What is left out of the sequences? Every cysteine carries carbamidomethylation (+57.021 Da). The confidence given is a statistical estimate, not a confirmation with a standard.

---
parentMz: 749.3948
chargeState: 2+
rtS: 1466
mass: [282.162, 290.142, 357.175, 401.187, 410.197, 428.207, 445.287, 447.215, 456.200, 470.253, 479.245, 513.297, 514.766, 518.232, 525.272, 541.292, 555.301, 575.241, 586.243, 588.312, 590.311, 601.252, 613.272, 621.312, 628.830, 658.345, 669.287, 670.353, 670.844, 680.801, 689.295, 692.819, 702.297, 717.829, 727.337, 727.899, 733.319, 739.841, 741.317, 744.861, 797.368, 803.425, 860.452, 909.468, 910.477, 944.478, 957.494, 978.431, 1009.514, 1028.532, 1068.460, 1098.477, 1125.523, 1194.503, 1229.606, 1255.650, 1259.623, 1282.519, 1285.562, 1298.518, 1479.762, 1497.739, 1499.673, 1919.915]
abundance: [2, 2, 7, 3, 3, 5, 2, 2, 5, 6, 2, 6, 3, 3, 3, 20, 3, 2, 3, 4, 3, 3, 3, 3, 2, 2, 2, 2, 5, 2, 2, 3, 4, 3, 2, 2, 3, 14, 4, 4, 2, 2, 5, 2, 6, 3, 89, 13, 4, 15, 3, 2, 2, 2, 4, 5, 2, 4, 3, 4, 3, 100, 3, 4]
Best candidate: IENLAPGGGVSLDQK
Confidence: high, 99%
Close rivals: nothing close
Modifications: none; Formula: C64H108N18O23; Monoisotopic mass: 1496.7835 Da; Explained intensity: 38%; Bond coverage: 7 of 14; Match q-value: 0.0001; Protein match: Altered inheritance of mitochondria protein 21 (PDIGIT_LOCUS13739, A0A9W4USB4)
Assigned peaks: 957.494 is y10; 541.292 is b5; 1028.532 is y11; 357.175 is b3; 470.253 is b4; 513.297 is a5; 860.452 is y9; 1255.650 is y13; 621.312 is b6-NH3; 590.311 is y5; 514.766 is y11++; 803.425 is y8; 479.245 is y10++

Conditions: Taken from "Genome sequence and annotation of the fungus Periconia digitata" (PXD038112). Sample from Periconia digitata. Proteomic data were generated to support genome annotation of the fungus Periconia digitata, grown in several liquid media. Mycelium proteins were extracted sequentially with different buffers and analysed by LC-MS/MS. Mycelium ground in liquid nitrogen, sequential Tris/NaCl/urea/guanidine extraction, reduction, alkylation, trypsin digestion, C18 cleanup; nanoUHPLC timsTOF Pro PASEF DDA, Aurora C18 column, 57 min gradient. Proteins were subjected to digestion with trypsin. Acquired on timsTOF Pro.